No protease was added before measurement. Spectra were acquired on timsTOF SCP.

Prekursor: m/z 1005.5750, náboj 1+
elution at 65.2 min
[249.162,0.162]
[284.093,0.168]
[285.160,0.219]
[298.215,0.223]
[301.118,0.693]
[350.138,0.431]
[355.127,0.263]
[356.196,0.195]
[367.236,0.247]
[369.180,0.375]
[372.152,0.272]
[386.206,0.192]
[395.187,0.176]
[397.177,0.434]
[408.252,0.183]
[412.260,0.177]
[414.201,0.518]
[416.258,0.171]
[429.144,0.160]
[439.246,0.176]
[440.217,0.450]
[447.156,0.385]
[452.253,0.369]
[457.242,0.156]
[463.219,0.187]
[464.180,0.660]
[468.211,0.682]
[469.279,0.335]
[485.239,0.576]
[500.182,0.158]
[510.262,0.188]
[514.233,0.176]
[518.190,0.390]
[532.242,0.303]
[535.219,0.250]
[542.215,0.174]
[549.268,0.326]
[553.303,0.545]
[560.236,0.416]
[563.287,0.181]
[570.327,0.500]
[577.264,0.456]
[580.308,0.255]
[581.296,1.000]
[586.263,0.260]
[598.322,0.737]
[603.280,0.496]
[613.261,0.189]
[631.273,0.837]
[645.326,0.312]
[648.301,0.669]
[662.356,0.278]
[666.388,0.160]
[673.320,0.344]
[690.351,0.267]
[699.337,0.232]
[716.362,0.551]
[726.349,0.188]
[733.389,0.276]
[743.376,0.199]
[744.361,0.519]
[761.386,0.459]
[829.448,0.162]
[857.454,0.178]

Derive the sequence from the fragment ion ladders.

Precursor (1+) at m/z 1005.5750: neutral mass 1004.568 Da.

Starting from a proton (1.007), the b series reads from the N-terminus:
b ion 298.215: +297.208 = unidentified residues
b ion 412.260: +114.045 = N
b ion 469.279: +57.019 = G
b ion 598.322: +129.043 = E
b ion 761.386: +163.064 = Y
From the last b ion to the whole peptide (MH+ - H2O): 226.18 = possibly L/I + L/I

From these steps alone: [gap 297.208]NGEY[gap 226.18].

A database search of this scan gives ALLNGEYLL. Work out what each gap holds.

297.208: ALL, 297.205 by calculation
226.18: LL, 226.168 by calculation
Calculated mass 1004.554 Da; observed 1004.568 Da.

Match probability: 99%
Annotated peaks: 285.160 is int(LNG), 298.215 is b3, 301.118 is int(NGE), 350.138 is int(GEY), 408.252 is y3, 412.260 is b4, 414.201 is int(LNGE), 452.253 is b5-NH3, 463.219 is int(GEYL), 464.180 is int(NGEY), 469.279 is b5, 570.327 is a6, 580.308 is b6-H2O, 581.296 is b6-NH3, 598.322 is b6, 690.351 is y6-H2O, 733.389 is a7, 743.376 is b7-H2O, 744.361 is b7-NH3, 761.386 is b7